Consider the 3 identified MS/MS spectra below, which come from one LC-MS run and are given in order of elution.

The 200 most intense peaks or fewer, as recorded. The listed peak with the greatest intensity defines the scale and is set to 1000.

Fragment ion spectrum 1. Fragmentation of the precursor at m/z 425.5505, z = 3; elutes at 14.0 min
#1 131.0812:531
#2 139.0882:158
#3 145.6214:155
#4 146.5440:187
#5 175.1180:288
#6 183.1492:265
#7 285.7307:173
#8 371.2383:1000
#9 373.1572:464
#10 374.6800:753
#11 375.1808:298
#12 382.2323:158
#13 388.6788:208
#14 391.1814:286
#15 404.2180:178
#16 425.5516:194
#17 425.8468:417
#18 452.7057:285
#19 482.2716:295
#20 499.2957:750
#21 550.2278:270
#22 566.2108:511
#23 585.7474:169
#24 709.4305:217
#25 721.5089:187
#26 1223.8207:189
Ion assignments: y1 +R (175.1180); y3 +PV (371.2383); y4 +Q (499.2957); y6 +PL (709.4305); b5 (566.2108); b7++ +PL (388.6788); b8++ +Q (452.7057); y4-NH3 (482.2716); precursor-CH4SO+++ (404.2180); precursor+++ (425.5516)
Shortlist:
  GSHHM[Oxidation]PLQPVR, probability 90%
Precursor error: -4.2 ppm; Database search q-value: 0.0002; Precursor neutral mass: 1273.630 Da; Order taken from the database: G1-M5, P6-L7, P9-V10

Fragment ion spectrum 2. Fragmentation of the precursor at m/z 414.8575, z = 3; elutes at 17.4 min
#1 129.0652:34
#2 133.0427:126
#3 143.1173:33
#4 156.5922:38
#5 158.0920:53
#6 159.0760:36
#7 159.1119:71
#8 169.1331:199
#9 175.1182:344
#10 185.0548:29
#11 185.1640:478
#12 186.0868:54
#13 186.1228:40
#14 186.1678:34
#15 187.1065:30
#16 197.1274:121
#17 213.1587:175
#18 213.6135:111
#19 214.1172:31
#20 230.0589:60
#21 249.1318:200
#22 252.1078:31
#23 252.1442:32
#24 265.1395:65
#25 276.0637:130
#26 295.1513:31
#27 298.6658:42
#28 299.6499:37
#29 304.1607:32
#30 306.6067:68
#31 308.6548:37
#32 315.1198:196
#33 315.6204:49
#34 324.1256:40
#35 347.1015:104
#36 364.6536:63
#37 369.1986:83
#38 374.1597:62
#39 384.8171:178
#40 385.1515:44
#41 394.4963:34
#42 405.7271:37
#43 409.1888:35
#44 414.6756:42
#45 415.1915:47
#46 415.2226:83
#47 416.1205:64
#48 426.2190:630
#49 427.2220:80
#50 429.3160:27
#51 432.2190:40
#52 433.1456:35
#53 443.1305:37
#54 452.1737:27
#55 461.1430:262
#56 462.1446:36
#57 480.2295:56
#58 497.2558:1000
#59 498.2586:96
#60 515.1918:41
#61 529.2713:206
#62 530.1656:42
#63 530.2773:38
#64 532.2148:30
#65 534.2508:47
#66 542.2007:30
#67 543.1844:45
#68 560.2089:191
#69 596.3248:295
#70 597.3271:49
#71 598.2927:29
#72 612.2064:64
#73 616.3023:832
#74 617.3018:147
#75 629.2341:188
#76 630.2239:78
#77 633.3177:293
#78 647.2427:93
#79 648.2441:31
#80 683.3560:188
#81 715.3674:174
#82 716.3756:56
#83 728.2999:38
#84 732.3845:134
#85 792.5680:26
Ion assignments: y1 +R (175.1182); y2++ +H (156.5922); y3 +G (369.1986); y4 +G (426.2190); y4++ (213.6135); y5 +A (497.2558); y5++ (249.1318); y6 +V (596.3248); y6++ (298.6658); y7 +S (683.3560); b2 +C[Carbamidomethyl]D (276.0637); b3 +A (347.1015); b4 +N (461.1430); b5 +V (560.2089); b6 +S (647.2427); y1-NH3 (158.0920); y2-NH3 (295.1513); y5-NH3 (480.2295); b4-H2O (443.1305); b5-H2O (542.2007); b5-NH3 (543.1844); b6-H2O (629.2341); b7-H2O (728.2999); a1 (133.0427); a4 (433.1456); a5 (532.2148); int AG (129.0652); int VS-CO (159.1119); int AN (186.0868); int NV-CO (186.1228); int VS (187.1065); int NV (214.1172); int GGH (252.1078); y4 M+1 (427.2220); b4 M+1 (462.1446); y5 M+1 (498.2586); y6 M+1 (597.3271); b6 M+1 (648.2441)
Shortlist:
  C[Carbamidomethyl]DANVSVAGGHR, probability 99%
Precursor error: -5.2 ppm; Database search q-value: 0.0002; Precursor neutral mass: 1241.551 Da; Order taken from the database: C1-D2

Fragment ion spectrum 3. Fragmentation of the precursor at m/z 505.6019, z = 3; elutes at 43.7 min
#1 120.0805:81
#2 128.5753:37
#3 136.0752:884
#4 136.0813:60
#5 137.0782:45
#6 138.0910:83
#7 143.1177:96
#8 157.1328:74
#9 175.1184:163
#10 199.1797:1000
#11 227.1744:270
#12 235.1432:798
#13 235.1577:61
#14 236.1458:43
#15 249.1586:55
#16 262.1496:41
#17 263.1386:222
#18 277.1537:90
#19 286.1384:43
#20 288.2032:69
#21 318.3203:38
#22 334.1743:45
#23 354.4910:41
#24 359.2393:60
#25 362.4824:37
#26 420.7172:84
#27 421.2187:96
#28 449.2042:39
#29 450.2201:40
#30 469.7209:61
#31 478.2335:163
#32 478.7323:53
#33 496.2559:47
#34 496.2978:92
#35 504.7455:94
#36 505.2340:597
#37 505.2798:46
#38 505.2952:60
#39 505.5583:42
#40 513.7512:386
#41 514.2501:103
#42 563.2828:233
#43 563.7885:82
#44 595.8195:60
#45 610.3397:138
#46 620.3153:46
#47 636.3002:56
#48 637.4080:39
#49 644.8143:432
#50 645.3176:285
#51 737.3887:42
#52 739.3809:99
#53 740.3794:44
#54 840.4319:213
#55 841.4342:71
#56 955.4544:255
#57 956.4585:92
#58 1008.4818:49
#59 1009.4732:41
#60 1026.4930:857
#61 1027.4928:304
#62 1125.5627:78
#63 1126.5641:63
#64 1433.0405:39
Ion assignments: y1 +R (175.1184); y2 +L (288.2032); y3 +A (359.2393); y4 +H (496.2978); y5 +N (610.3397); y6 +E (739.3809); y7 +T (840.4319); y7++ (420.7172); y8 +D (955.4544); y8++ (478.2335); y9 +A (1026.4930); y9++ (513.7512); y10 +V (1125.5627); y10++ (563.2828); y11++ +Y (644.8143); b2 +II (227.1744); y8-NH3++ (469.7209); y9-H2O (1008.4818); y11-NH3++ (636.3002); a2 (199.1797); int YV-CO (235.1432); int IY-CO (249.1586); int YV (263.1386); int IY (277.1537); int VAD (286.1384); int YVA (334.1743); int YVAD (449.2042); imm(Y) (136.0752); imm(Y) M+1 (137.0782); int YV-CO M+1 (236.1458); y8++ M+1 (478.7323); y9++ M+1 (514.2501); y10++ M+1 (563.7885); y11++ M+1 (645.3176); y6 M+1 (740.3794); y7 M+1 (841.4342); y8 M+1 (956.4585); y9 M+1 (1027.4928); y10 M+1 (1126.5641)
Shortlist:
  IIYVADTENHALR, probability 99%
Precursor error: -3.3 ppm; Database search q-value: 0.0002; Precursor neutral mass: 1513.784 Da; Order taken from the database: none

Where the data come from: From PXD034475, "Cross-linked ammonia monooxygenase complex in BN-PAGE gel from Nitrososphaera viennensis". Species sampled: Nitrososphaera viennensis EN76. The study investigates the subunit composition and structure of the archaeal ammonia monooxygenase (AMO) complex. This dataset holds the in-gel DSSO cross-linking of the AMO band cut from a blue-native PAGE gel of Nitrososphaera viennensis membrane extracts, one sample measured with and without FAIMS at several compensation voltages. Digestion of the proteins employed trypsin. Recorded with HCD fragmentation (instrument: Q Exactive HF).